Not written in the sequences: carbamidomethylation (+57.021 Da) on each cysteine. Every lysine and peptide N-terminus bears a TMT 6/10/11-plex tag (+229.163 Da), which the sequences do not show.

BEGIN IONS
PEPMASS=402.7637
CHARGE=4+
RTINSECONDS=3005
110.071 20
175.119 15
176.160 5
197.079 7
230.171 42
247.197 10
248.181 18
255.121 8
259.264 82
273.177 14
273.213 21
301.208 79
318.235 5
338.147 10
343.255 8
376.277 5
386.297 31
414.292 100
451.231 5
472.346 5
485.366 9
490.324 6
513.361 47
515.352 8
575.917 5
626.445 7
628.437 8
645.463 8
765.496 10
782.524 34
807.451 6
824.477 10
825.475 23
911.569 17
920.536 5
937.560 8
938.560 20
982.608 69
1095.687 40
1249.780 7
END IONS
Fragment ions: [(175.119, "y1 +R"), (645.463, "y3 +LK"), (782.524, "y4 +H"), (911.569, "y5 +E"), (982.608, "y6 +A"), (1095.687, "y7 +L"), (301.208, "b1 +A"), (414.292, "b2 +I"), (513.361, "b3 +V"), (626.445, "b4 +L"), (515.352, "y2-NH3"), (628.437, "y3-NH3"), (765.496, "y4-NH3"), (273.213, "a1"), (386.297, "a2"), (485.366, "a3"), (338.147, "int AEH"), (451.231, "int LAEH"), (110.071, "immonium H"), (230.171, "cleaved tag")]
Best match: AIVLAEHLKR
Match confidence: confident, 99%
Modifications: only the fixed ones
Calculated monoisotopic mass: 1607.0288 Da
Bond coverage: 8 of 9
Species: Bacillus subtilis
Observed mass: 1607.026 Da

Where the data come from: The sample derives from Bacillus subtilis PY79. Digested with trypsin. The measurements were made on Orbitrap Fusion.